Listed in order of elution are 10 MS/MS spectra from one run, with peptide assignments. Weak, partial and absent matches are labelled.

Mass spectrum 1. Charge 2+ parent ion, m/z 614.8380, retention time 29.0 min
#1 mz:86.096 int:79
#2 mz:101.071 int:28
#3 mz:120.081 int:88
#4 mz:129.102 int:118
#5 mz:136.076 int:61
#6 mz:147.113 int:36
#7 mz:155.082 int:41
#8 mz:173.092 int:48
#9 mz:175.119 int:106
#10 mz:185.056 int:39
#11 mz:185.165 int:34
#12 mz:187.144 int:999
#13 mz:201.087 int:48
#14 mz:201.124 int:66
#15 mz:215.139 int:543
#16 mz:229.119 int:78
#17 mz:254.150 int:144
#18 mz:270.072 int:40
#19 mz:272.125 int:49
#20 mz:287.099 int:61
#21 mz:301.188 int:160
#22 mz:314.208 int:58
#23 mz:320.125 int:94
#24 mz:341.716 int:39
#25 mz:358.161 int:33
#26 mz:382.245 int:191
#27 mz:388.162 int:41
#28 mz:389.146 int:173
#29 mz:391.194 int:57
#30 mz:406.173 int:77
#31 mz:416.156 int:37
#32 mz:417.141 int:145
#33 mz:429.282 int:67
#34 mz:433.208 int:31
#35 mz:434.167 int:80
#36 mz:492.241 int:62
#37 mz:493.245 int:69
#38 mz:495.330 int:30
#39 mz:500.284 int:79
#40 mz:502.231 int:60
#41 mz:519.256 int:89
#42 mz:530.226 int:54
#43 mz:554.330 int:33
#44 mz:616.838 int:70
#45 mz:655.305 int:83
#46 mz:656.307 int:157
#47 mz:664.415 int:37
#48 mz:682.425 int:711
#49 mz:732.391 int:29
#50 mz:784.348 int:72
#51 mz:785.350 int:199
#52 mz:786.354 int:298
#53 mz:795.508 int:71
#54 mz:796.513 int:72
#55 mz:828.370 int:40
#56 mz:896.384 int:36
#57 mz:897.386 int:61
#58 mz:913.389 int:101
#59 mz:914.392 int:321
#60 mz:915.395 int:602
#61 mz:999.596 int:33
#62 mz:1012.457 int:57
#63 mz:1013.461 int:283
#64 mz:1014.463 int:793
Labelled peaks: 86.10 [imm L/I] | 120.08 [imm F] | 129.10 [y1-H2O] | 147.11 [y1] | 270.07 [b3-NH3] | 287.10 [b3] | 301.19 [y3] | 341.72 [y7++] | 406.17 [a4] | 416.16 [b4-H2O] | 417.14 [b4-NH3] | 429.28 [y4] | 434.17 [b4] | 530.23 [b5-NH3] | 682.43 [y7] | 795.51 [y8] | 796.51 [y8 M+1] | 999.60 [y10]
Interpretation: NN[Deamidated]GFIPGVKPGK
Confidence: 98%

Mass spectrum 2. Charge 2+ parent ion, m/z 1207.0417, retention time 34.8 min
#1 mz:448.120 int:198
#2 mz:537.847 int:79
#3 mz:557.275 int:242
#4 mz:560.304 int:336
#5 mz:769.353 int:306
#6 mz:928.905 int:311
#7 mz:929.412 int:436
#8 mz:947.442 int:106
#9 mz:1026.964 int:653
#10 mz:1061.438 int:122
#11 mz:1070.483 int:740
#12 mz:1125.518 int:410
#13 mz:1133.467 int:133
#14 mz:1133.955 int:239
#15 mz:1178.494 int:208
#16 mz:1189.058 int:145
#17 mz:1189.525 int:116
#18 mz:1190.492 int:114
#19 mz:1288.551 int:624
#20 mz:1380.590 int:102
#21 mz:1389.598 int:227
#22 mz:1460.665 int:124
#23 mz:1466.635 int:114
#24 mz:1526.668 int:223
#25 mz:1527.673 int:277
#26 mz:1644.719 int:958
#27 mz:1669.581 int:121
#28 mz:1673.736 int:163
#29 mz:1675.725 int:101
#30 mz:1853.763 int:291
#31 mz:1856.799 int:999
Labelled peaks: nothing assigned
Interpretation: not identified

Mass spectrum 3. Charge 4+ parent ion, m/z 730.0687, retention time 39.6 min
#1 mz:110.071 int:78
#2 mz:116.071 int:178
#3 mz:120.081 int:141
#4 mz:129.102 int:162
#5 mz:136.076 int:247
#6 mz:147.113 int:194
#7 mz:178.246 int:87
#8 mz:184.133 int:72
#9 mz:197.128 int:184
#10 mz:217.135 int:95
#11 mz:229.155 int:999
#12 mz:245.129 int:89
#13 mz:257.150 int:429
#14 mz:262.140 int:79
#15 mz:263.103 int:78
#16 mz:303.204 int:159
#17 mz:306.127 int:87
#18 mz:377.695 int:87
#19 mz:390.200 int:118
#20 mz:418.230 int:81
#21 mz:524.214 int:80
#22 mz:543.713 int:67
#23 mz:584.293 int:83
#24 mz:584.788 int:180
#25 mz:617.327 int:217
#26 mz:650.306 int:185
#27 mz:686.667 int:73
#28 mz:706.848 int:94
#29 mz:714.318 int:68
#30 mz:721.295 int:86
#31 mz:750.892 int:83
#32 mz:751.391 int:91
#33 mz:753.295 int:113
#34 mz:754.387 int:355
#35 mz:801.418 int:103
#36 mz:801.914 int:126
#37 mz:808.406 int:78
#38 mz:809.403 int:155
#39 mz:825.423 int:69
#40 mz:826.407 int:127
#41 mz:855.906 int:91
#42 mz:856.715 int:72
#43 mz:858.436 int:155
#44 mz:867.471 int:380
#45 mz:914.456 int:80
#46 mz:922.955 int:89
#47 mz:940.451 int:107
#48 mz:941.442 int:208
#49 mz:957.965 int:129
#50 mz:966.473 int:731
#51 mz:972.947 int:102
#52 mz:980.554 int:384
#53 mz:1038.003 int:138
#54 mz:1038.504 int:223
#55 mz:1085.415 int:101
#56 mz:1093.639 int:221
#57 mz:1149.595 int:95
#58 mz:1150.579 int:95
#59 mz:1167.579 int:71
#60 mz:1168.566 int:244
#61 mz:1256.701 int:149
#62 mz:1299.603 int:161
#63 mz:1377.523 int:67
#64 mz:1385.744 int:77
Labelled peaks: 110.07 [imm H] | 129.10 [y1-H2O] | 136.08 [imm Y] | 147.11 [y1] | 229.16 [y2-NH3] | 303.20 [y3] | 306.13 [a2] | 418.23 [y4] | 584.79 [y12++] | 650.31 [y13++] | 706.85 [y14++] | 753.30 [b12++] | 808.41 [y8-H2O] | 826.41 [y8] | 941.44 [y9] | 1085.42 [b9] | 1168.57 [y12] | 1299.60 [y13] | 1377.52 [b11]
Interpretation: MW[Oxidation]DNAHAQDYEQIMGGIDGHDVN[Deamidated]GVK
Confidence: 45%
Other contenders: M[Oxidation]WDNAHAQDYEQIMGGIDGHDVN[Deamidated]GVK (prob. 40%); none of these (prob. 15%)

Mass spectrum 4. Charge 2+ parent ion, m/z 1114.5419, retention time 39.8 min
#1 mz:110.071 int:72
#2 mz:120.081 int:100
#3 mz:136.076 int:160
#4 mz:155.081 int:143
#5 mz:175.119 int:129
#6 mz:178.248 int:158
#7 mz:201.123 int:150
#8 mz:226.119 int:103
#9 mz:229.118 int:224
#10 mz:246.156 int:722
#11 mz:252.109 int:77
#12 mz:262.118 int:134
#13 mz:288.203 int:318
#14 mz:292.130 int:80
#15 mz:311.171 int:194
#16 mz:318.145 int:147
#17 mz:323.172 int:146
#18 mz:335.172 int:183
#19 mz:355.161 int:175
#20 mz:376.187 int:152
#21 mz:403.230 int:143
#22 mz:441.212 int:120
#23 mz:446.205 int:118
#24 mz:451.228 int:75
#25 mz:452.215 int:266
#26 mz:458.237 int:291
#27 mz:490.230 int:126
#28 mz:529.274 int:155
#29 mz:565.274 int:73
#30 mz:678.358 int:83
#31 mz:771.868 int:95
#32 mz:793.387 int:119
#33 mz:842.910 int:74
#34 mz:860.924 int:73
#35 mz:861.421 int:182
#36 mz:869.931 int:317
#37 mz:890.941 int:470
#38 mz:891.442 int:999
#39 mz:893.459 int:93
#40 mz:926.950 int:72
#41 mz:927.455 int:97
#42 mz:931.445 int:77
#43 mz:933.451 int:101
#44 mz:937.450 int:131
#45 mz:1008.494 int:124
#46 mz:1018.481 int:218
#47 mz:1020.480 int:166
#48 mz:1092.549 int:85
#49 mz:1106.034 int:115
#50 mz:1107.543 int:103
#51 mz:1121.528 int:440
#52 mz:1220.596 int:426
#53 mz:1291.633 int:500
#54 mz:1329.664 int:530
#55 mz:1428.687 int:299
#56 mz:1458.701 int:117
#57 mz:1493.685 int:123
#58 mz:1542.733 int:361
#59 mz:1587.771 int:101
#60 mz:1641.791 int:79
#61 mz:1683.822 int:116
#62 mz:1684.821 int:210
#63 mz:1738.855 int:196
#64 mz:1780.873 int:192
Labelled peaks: 110.07 [imm H] | 120.08 [imm F] | 175.12 [y1] | 201.12 [a2] | 229.12 [b2] | 246.16 [y2] | 252.11 [internal NH] | 262.12 [internal FN] | 311.17 [internal NPV] | 355.16 [internal APDA] | 376.19 [b3] | 441.21 [y4-NH3] | 458.24 [y4] | 490.23 [b4] | 529.27 [y5] | 771.87 [y14++] | 860.92 [y16-H2O++] | 861.42 [y16-NH3++] | 869.93 [y16++] | 926.95 [y17++] | 927.46 [y17++ M+1] | 933.45 [y8] | 937.45 [b8] | 1008.49 [b9] | 1018.48 [b19-H2O++] | 1020.48 [y9] | 1106.03 [parent-NH3++] | 1121.53 [y10] | 1220.60 [y11] | 1291.63 [y12] | 1428.69 [y13] | 1542.73 [y14] | 1641.79 [y15] | 1738.86 [y16]
Interpretation: DIFNPVNHAVTSQM[Dioxidation]IAPDAR
Confidence: 90%

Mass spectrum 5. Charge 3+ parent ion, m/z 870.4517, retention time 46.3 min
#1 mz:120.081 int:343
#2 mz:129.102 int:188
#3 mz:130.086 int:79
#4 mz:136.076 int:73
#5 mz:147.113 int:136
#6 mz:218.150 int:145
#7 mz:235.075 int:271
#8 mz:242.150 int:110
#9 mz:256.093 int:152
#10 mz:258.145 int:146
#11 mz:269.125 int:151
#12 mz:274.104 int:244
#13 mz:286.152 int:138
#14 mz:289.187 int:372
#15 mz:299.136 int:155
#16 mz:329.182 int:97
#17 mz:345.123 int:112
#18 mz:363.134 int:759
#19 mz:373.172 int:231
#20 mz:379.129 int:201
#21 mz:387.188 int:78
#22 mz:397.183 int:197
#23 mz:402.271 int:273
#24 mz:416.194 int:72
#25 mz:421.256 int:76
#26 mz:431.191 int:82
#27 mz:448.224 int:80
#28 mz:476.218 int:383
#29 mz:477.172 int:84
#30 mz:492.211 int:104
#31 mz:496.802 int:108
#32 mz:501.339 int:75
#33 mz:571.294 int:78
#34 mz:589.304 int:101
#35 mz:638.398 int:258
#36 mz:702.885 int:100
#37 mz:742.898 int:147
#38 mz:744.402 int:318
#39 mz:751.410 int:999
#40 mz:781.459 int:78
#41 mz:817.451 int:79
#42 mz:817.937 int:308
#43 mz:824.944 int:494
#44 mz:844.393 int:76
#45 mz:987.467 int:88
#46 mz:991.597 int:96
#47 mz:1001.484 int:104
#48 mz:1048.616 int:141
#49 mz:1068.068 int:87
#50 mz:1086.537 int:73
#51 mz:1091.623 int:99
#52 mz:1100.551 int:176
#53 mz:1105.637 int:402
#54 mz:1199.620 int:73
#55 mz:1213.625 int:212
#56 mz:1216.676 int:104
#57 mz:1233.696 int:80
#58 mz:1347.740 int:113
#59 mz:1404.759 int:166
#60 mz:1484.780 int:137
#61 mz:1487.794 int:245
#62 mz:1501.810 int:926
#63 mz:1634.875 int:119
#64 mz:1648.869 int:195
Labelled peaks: 120.08 [imm F] | 129.10 [y1-H2O] | 130.09 [y1-NH3] | 147.11 [y1] | 218.15 [y2] | 235.08 [b2] | 242.15 [internal QL] | 256.09 [internal DSA-H2O] | 258.15 [internal SAV] | 269.13 [internal PGN] | 274.10 [internal DSA] | 289.19 [y3] | 299.14 [b3-CH4SO] | 329.18 [internal SQL] | 345.12 [b3-H2O] | 363.13 [b3] | 373.17 [internal DSAV] | 387.19 [internal LDSA] | 397.18 [internal PGNQ] | 402.27 [y4] | 416.19 [internal FPGN] | 421.26 [internal HVIA] | 448.22 [a4] | 476.22 [b4] | 501.34 [y5] | 571.29 [b5-H2O] | 589.30 [b5] | 638.40 [y6] | 702.89 [y14++] | 742.90 [y15-NH3++] | 751.41 [y15++] | 781.46 [y7] | 824.94 [y16++] | 844.39 [b8-H2O] | 991.60 [y9] | 1048.62 [y10] | 1105.64 [y11] | 1216.68 [y12-NH3] | 1233.70 [y12] | 1347.74 [y13] | 1404.76 [y14] | 1484.78 [y15-NH3] | 1501.81 [y15] | 1648.87 [y16]
Interpretation: M[Oxidation]SQLLDSAVFPGNQGGPLE[Methyl]HVIAAK
Confidence: 90%

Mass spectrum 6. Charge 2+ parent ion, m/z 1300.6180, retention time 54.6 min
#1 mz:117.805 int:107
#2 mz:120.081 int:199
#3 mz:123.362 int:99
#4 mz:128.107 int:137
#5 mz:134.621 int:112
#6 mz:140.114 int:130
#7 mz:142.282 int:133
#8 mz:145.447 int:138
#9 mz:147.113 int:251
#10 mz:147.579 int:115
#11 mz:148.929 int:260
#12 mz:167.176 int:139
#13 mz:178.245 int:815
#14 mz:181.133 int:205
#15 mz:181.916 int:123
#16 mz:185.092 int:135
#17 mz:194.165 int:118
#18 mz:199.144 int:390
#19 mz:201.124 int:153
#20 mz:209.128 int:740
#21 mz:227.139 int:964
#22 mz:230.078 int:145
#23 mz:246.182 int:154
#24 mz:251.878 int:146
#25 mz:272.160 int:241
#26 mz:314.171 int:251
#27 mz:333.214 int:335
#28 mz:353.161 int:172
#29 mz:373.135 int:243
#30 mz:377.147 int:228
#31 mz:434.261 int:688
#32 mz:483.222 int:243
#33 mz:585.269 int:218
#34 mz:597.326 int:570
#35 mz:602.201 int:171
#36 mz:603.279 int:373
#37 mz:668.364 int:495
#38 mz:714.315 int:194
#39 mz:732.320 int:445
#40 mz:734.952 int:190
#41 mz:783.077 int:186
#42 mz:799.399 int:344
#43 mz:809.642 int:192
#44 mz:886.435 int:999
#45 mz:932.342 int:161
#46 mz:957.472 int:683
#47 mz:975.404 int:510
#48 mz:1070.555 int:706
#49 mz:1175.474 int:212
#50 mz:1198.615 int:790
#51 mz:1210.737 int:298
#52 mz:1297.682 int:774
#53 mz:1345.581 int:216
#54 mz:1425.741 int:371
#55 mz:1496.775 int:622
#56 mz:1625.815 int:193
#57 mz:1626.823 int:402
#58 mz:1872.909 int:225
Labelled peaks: 120.08 [imm F] | 128.11 [a1] | 147.11 [y1] | 199.14 [a2] | 209.13 [b2-H2O] | 227.14 [b2] | 230.08 [internal ND] | 246.18 [y2] | 272.16 [internal LAS] | 333.21 [y3] | 373.14 [internal ENE] | 377.15 [internal FND] | 434.26 [y4] | 585.27 [b5-H2O] | 597.33 [y5] | 603.28 [b5] | 668.36 [y6] | 714.32 [b6-H2O] | 732.32 [b6] | 799.40 [y7] | 886.44 [y8] | 957.47 [y9] | 975.40 [b8] | 1070.56 [y10] | 1175.47 [b10] | 1198.62 [y11] | 1297.68 [y12] | 1425.74 [y13] | 1496.78 [y14] | 1625.82 [y15]
Interpretation: [Acetyl]-LAFNDENEEAQVQLASMAYTSVK
Confidence: 85%
Other contenders: none of these (prob. 15%)

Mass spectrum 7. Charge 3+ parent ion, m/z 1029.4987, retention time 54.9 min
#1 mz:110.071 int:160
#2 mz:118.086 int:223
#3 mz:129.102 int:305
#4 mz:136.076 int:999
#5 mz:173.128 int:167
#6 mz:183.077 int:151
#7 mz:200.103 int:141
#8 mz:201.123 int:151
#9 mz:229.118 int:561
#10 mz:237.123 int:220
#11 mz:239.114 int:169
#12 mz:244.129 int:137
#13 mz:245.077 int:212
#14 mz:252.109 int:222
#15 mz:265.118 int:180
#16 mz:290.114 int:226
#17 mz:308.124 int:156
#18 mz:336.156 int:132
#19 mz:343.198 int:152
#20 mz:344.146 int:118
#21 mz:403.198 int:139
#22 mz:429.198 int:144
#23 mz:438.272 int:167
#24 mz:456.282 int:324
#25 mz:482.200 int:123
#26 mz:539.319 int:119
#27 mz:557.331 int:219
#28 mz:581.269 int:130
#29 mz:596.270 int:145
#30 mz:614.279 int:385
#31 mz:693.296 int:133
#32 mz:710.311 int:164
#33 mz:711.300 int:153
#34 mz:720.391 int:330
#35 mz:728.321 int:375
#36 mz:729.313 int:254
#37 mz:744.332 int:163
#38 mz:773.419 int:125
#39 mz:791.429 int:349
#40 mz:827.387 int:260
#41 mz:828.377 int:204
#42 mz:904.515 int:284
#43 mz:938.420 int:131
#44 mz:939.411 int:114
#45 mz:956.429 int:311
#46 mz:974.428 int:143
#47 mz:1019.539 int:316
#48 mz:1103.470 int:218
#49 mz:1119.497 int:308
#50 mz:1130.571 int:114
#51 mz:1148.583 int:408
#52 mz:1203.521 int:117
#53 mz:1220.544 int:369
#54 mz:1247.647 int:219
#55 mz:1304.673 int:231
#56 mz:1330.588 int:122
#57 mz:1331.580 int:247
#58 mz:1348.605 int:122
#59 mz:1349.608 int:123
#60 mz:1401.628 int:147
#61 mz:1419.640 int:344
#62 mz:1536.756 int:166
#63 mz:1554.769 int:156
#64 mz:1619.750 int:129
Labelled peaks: 110.07 [imm H] | 136.08 [imm Y] | 173.13 [internal SI-CO] | 200.10 [internal AQ] | 201.12 [internal SI] | 229.12 [internal LD] | 237.12 [internal TY-CO] | 239.11 [internal HT] | 244.13 [internal DK] | 245.08 [internal DE] | 252.11 [internal NH] | 265.12 [internal TY] | 290.11 [internal GYS-H2O] | 308.12 [internal GYS] | 336.16 [internal TYA] | 343.20 [b3] | 344.15 [internal DEV] | 429.20 [internal ALDE] | 438.27 [b4-H2O] | 456.28 [b4] | 539.32 [b5-H2O] | 557.33 [b5] | 596.27 [y5-H2O] | 614.28 [y5] | 711.30 [y6-NH3] | 720.39 [b6] | 728.32 [y6] | 773.42 [b7-H2O] | 791.43 [b7] | 827.39 [y7] | 904.52 [b8] | 938.42 [y8-H2O] | 939.41 [y8-NH3] | 956.43 [y8] | 1019.54 [b9] | 1119.50 [y9] | 1148.58 [b10] | 1203.52 [y10-NH3] | 1220.54 [y10] | 1247.65 [b11] | 1304.67 [b12] | 1330.59 [y11-H2O] | 1331.58 [y11-NH3] | 1348.61 [y11] | 1349.61 [y11 M+1] | 1401.63 [y12-H2O] | 1419.64 [y12] | 1536.76 [b14-H2O] | 1554.77 [b14] | 1619.75 [y14]
Interpretation: VDKLTYALDEVGYSIAQTYEVNHTE[Methyl]E[Methyl]A
Confidence: 35%
Other contenders: none of these (prob. 65%)

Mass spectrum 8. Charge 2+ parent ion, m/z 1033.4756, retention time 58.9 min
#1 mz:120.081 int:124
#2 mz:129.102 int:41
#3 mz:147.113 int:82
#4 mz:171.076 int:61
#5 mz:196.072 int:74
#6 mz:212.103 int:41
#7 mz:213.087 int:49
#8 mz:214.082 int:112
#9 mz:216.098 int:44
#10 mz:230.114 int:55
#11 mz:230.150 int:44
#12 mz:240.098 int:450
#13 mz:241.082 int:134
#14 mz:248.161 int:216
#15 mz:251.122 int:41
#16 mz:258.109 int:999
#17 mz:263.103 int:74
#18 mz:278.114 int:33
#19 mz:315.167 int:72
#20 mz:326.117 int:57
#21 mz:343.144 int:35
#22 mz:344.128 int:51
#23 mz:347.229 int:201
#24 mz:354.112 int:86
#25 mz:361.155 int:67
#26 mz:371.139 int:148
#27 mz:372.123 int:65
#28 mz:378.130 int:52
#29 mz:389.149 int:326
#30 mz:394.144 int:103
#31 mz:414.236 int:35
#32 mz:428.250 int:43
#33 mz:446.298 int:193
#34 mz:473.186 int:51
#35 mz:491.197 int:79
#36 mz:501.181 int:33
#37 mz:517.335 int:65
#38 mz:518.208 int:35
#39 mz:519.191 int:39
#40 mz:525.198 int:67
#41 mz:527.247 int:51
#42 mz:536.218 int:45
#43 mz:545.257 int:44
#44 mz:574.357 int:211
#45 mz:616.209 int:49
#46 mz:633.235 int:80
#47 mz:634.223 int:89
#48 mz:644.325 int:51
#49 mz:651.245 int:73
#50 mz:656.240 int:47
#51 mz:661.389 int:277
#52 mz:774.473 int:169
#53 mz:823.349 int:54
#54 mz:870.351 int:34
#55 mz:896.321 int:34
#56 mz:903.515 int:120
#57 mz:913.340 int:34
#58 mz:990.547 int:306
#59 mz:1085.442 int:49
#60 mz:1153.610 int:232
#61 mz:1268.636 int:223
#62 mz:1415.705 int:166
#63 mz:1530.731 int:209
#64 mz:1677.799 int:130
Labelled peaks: nothing assigned
Interpretation: not identified

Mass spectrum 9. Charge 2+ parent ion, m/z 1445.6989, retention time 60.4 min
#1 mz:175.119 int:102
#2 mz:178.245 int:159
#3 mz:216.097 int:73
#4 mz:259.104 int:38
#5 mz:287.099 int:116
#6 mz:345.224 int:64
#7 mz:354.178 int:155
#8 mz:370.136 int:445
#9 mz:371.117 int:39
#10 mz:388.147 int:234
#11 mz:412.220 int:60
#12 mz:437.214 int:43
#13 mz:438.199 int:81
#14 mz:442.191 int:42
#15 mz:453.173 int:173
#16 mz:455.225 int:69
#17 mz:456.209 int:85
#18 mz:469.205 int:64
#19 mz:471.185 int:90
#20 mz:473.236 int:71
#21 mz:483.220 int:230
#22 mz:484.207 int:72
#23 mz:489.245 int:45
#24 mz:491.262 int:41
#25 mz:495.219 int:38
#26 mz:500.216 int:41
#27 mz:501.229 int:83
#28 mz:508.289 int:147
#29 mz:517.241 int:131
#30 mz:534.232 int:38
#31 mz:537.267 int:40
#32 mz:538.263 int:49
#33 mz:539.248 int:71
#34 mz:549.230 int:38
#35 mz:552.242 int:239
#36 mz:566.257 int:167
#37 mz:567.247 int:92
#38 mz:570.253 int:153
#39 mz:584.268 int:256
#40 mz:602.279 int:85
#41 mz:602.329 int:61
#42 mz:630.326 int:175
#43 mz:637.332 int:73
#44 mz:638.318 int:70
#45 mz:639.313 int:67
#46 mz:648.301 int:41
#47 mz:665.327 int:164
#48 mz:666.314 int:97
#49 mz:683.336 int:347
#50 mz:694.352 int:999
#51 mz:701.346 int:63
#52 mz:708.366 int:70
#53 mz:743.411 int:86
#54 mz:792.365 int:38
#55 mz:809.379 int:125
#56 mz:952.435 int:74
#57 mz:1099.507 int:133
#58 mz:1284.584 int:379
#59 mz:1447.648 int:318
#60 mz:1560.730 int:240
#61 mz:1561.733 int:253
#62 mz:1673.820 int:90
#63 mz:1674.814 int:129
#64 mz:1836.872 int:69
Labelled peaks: 175.12 [y1] | 216.10 [internal NT] | 345.22 [y3] | 354.18 [internal PAGQ] | 370.14 [b4-NH3] | 483.22 [b5-NH3] | 491.26 [y4-NH3] | 508.29 [y4] | 517.24 [internal PAGQY] | 584.27 [b6-NH3] | 630.33 [internal PAGQYI] | 637.33 [y5] | 683.34 [b7-NH3] | 694.35 [y6] | 809.38 [y7] | 952.44 [y8] | 1099.51 [y9] | 1561.73 [y13] | 1674.81 [y14]
Interpretation: NGNTITVPAGQYILYGEFE[Methyl]DGEYGIR
Confidence: 40%
Other contenders: none of these (prob. 60%)

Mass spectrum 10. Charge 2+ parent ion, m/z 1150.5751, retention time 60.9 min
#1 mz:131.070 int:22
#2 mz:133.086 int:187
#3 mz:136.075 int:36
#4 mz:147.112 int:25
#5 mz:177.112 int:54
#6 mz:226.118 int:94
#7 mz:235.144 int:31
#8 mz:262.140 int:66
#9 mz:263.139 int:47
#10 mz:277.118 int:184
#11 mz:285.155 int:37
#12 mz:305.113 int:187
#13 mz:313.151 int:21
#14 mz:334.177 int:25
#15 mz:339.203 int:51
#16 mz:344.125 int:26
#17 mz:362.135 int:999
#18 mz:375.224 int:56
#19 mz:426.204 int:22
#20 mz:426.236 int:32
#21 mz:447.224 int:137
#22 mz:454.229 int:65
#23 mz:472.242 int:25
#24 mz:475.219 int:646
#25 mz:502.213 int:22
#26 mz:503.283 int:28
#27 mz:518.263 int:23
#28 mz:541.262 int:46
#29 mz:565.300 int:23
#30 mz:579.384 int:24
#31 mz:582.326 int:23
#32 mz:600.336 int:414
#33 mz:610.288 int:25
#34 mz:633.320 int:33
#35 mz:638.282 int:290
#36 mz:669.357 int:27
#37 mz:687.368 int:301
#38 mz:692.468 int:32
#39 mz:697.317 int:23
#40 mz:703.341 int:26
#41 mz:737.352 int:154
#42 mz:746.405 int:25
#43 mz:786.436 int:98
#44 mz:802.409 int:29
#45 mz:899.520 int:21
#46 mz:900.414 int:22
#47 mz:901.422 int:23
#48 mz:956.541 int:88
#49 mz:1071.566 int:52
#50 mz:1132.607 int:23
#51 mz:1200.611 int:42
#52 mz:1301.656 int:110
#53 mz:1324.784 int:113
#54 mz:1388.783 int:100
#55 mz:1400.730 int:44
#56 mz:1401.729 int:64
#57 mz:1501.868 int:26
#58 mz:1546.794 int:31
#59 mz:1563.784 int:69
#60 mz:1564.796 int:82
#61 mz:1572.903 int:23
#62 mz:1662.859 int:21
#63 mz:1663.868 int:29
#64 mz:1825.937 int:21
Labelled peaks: 136.08 [imm Y] | 147.11 [y1] | 226.12 [internal PQ] | 235.14 [internal YV-CO] | 262.14 [y2] | 263.14 [internal YV] | 277.12 [a2] | 305.11 [b2] | 313.15 [internal SPQ] | 334.18 [internal YGL] | 339.20 [internal PQI] | 344.13 [b3-H2O] | 362.14 [b3] | 375.22 [y3] | 426.20 [internal YVY] | 426.24 [internal SPQI] | 447.22 [a4] | 454.23 [internal PQID] | 475.22 [b4] | 503.28 [y4] | 582.33 [y5-H2O] | 600.34 [y5] | 610.29 [a5] | 638.28 [b5] | 669.36 [y6-H2O] | 687.37 [y6] | 737.35 [b6] | 786.44 [y7] | 899.52 [y8] | 900.41 [b7] | 901.42 [b7 M+1] | 956.54 [y9] | 1071.57 [y10] | 1200.61 [y11] | 1301.66 [y12] | 1400.73 [y13] | 1401.73 [y13 M+1] | 1563.78 [y14] | 1564.80 [y14 M+1] | 1662.86 [y15] | 1663.87 [y15 M+1] | 1825.94 [y16]
Interpretation: [Delta:H(2)C(2)]-DYGLYVYVTEDGLVSPQIDK
Confidence: 45%
Other contenders: [Delta:H(2)C(2)]-DYGLYVYVTEDGIVSPQIDK (prob. 45%)

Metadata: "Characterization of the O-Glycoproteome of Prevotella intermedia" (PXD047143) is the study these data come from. The analysed material came from Prevotella intermedia ATCC 25611 = DSM 20706. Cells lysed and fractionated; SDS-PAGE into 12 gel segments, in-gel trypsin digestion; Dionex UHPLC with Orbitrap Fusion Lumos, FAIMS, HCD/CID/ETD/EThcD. Enzyme used for proteolysis: trypsin. Spectrometer: Orbitrap Fusion Lumos.